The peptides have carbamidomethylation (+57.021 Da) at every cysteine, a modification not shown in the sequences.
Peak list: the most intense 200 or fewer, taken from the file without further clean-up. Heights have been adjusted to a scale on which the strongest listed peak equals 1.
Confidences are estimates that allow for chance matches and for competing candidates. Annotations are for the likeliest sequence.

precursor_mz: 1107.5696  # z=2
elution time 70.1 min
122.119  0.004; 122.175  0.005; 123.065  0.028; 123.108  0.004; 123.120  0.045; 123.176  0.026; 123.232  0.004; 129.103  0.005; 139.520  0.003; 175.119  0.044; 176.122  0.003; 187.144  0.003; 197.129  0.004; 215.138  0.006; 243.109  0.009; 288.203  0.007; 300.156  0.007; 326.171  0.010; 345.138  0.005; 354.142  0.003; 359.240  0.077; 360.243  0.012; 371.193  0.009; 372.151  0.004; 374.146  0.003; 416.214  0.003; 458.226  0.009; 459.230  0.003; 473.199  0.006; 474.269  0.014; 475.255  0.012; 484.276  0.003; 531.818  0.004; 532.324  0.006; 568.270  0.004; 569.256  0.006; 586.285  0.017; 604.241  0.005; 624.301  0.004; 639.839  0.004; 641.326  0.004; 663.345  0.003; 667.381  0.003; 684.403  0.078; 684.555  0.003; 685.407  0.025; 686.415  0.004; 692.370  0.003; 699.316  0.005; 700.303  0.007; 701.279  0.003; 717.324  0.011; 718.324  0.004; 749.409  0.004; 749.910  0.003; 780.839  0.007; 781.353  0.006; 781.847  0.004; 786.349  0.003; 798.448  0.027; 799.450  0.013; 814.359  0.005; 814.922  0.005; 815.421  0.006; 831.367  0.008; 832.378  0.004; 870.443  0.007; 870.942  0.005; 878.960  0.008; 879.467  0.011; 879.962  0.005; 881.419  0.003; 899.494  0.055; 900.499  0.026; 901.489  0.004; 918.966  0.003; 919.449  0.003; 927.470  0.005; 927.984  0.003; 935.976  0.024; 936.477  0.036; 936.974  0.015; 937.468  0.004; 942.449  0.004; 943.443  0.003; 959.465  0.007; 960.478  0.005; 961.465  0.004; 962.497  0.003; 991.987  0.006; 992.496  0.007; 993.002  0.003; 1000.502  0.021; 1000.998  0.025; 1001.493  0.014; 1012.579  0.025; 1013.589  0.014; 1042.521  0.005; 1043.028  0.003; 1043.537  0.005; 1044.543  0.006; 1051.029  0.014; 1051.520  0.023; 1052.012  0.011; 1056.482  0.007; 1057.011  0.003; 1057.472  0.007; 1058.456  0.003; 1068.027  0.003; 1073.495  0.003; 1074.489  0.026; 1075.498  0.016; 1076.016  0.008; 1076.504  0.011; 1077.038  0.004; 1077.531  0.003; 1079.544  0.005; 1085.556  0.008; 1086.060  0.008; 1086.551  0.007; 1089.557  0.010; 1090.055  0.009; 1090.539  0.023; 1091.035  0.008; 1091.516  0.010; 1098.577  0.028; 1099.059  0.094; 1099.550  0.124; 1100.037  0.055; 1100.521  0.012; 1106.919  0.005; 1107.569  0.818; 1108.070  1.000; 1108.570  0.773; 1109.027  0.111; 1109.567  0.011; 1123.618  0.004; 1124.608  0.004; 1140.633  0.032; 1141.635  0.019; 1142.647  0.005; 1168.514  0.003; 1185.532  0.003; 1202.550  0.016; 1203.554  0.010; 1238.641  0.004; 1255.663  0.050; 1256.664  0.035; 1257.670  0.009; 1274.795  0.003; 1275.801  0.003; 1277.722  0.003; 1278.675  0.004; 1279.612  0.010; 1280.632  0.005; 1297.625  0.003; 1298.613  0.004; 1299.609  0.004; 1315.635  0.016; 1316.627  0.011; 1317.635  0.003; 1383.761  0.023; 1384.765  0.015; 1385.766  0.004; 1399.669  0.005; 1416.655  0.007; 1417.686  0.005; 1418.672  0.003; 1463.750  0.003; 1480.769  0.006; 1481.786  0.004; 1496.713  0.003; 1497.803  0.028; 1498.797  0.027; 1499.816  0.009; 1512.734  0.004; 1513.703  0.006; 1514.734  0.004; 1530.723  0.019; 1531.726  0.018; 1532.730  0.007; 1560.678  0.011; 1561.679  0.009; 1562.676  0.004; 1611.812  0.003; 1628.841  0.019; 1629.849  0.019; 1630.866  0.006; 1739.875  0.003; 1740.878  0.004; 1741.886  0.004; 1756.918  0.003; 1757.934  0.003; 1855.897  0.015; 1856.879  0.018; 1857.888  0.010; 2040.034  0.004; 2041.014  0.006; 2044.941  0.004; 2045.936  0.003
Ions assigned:
- 175.119: y(1) +R
- 288.203: y(2) +I
- 359.240: y(3) +A
- 474.269: y(4) +D
- 684.403: y(6) +PL
- 798.448: y(7) +N
- 899.494: y(8) +T
- 1012.579: y(9) +I
- 1140.633: y(10) +Q
- 1255.663: y(11) +D
- 1383.761: y(12) +K
- 1497.803: y(13) +N
- 749.409: y(13)^2+
- 1628.841: y(14) +M
- 814.922: y(14)^2+
- 1756.918: y(15) +Q
- 878.960: y(15)^2+
- 935.976: y(16)^2+ +N
- 1000.502: y(17)^2+ +E
- 1051.029: y(18)^2+ +T
- 215.138: b(2) +IT
- 458.226: b(4) +EN
- 586.285: b(5) +Q
- 717.324: b(6) +M
- 831.367: b(7) +N
- 959.465: b(8) +K
- 1074.489: b(9) +D
- 1202.550: b(10) +Q
- 1315.635: b(11) +I
- 1530.723: b(13) +TN
- 1740.878: b(15) +PL
- 1855.897: b(16) +D
- 667.381: y(6)-17
- 1123.618: y(10)-17
- 1238.641: y(11)-17
- 1480.769: y(13)-17
- 1611.812: y(14)-17
- 1739.875: y(15)-17
- 870.443: y(15)-17^2+
- 927.470: y(16)-17^2+
- 991.987: y(17)-17^2+
- 197.129: b(2)-18
- 326.171: b(3)-18
- 568.270: b(5)-18
- 569.256: b(5)-17
- 699.316: b(6)-18
- 700.303: b(6)-17
- 1056.482: b(9)-18
- 1057.472: b(9)-17
- 1185.532: b(10)-17
- 1297.625: b(11)-18
- 1298.613: b(11)-17
- 1399.669: b(12)-17
- 1513.703: b(13)-17
- 919.449: b(16)-18^2+
- 187.144: a(2)
- 1099.059: precursor-17^2+
- 1107.569: precursor^2+
- 243.109: int. NQ
- 300.156: int. LDA
- 345.138: int. TEN
- 354.142: int. ENQ-18
- 372.151: int. ENQ
- 473.199: int. TENQ
- 176.122: y(1) 13C
- 360.243: y(3) 13C
- 459.230: b(4) 13C
- 685.407: y(6) 13C
- 686.415: y(6) 13C2
- 718.324: b(6) 13C
- 749.910: y(13)^2+ 13C
- 799.450: y(7) 13C
- 815.421: y(14)^2+ 13C
- 832.378: b(7) 13C
- 870.942: y(15)-17^2+ 13C
- 879.467: y(15)^2+ 13C
- 879.962: y(15)^2+ 13C2
- 900.499: y(8) 13C
- 936.477: y(16)^2+ 13C
- 936.974: y(16)^2+ 13C2
- 937.468: y(16)^2+ 13C3
- 992.496: y(17)-17^2+ 13C
- 993.002: y(17)-17^2+ 13C2
- 1000.998: y(17)^2+ 13C
- 1001.493: y(17)^2+ 13C2
- 1013.589: y(9) 13C
- 1075.498: b(9) 13C
- 1076.504: b(9) 13C2
- 1108.070: precursor^2+ 13C
- 1108.570: precursor^2+ 13C2
- 1141.635: y(10) 13C
- 1142.647: y(10) 13C2
- 1203.554: b(10) 13C
- 1256.664: y(11) 13C
- 1257.670: y(11) 13C2
- 1299.609: b(11)-17 13C
- 1384.765: y(12) 13C
- 1385.766: y(12) 13C2
- 1498.797: y(13) 13C
- 1531.726: b(13) 13C
- 1532.730: b(13) 13C2
- 1629.849: y(14) 13C
- 1630.866: y(14) 13C2
- 1741.886: b(15) 13C
- 1757.934: y(15) 13C
Candidates: {"ITENQMNKDQITNPLDAIR": "90%"}
Modified residues: none
Formula: C92H156N28O33S
Mass error: +6.1 ppm
Intensity explained: 81%
Neutral mass: 2213.125 Da
Residues whose order the peaks leave open: P14-L15

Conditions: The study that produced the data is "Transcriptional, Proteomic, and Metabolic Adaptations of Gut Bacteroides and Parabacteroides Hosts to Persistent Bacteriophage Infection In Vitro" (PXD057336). Cleavage enzyme: trypsin. Measured on Orbitrap Exploris 480 (HCD).